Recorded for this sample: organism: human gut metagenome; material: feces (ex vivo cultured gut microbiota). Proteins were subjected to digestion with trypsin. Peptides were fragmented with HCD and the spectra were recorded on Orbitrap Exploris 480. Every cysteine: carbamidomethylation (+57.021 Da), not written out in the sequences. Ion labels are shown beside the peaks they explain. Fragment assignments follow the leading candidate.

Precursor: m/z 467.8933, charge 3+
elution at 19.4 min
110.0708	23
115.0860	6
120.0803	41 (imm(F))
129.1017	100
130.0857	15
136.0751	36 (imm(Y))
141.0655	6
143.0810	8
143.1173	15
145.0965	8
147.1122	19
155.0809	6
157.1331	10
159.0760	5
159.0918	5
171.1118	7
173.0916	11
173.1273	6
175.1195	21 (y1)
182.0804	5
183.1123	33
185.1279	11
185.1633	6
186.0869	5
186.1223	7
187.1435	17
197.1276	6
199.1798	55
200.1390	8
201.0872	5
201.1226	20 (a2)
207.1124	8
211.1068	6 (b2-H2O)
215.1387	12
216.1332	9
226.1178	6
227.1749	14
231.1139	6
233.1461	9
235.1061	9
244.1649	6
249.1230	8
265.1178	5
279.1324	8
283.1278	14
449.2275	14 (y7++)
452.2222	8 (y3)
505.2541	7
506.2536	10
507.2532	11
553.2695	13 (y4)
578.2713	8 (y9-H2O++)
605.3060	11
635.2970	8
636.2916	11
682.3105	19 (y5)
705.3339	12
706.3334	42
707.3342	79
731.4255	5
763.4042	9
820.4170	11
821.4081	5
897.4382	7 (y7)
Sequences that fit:
  EVEFSKETYNR (very high)
Calculated mass: 1400.6572 Da; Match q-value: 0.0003; Residues whose order the peaks leave open: E1-F4, S5-K6, Y9-N10